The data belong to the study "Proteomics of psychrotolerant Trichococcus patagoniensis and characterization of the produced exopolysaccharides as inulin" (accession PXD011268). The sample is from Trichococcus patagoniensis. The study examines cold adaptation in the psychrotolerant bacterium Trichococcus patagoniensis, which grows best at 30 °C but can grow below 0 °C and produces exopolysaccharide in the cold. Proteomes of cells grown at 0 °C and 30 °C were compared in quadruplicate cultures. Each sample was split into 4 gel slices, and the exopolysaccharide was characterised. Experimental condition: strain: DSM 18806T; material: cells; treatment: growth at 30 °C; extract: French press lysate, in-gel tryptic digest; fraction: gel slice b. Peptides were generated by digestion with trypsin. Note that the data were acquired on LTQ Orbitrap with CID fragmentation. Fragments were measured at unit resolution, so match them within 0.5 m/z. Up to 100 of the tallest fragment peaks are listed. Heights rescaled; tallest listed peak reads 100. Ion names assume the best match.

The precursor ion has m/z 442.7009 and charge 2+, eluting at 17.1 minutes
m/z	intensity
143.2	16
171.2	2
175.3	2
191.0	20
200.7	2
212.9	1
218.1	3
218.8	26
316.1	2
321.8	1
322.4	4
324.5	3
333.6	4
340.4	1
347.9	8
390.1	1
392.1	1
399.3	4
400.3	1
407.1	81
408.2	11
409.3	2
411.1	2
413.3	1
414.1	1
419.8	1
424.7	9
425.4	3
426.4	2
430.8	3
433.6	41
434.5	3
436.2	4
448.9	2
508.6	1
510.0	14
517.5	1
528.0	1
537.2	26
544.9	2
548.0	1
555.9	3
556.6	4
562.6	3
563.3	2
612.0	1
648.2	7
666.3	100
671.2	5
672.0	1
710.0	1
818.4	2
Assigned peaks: {"y3 +NFR": 436.2, "y4 +T": 537.2, "y5 +E": 666.3, "y5^2": 333.6, "y6^2 +M": 399.3, "b2 +SM": 218.8, "b3 +E": 347.9, "y5-H2O": 648.2, "a2": 191.0, "precursor-H2O^2": 433.6}
Top hit: SMETNFR - secure
Molecular formula: C36H57N11O13S | Theoretical neutral mass: 883.3858 Da | Error: +1.6 ppm | Matched intensity: 54% | Protein's organism: Trichococcus patagoniensis | Neutral mass: 883.387 Da